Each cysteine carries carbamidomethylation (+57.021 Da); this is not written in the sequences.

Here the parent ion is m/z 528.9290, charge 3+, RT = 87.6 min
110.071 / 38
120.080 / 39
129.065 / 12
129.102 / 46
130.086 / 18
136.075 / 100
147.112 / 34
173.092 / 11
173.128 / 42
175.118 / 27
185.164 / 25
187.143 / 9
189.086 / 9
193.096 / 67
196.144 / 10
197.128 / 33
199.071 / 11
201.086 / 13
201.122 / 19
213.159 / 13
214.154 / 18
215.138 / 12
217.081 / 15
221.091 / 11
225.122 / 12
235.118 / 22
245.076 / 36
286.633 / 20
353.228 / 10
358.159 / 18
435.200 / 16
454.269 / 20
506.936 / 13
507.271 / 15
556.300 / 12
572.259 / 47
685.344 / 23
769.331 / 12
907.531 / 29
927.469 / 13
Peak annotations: 175.118 [y1] | 435.200 [y3] | 572.259 [y4] | 286.633 [y4++] | 685.344 [y5] | 927.469 [y7] | 225.122 [b2-NH3] | 769.331 [b7-H2O] | 214.154 [a2] | 110.071 [immonium H]
Hits:
- QLDTAEELIHMER (90%)
PTMs: none
Precursor error: +2.4 ppm
Protein's organism: Sparus aurata
Observed mass: 1583.765 Da
Order not shown by the fragments: Q1-E6, E7-L8, M11-E12

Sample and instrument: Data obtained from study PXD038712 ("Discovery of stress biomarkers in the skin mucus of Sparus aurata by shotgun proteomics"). Source organism: Sparus aurata. Recorded for this sample: material: skin mucus; treatment: hypoxia. The sample was digested using trypsin. Instrument = Q Exactive.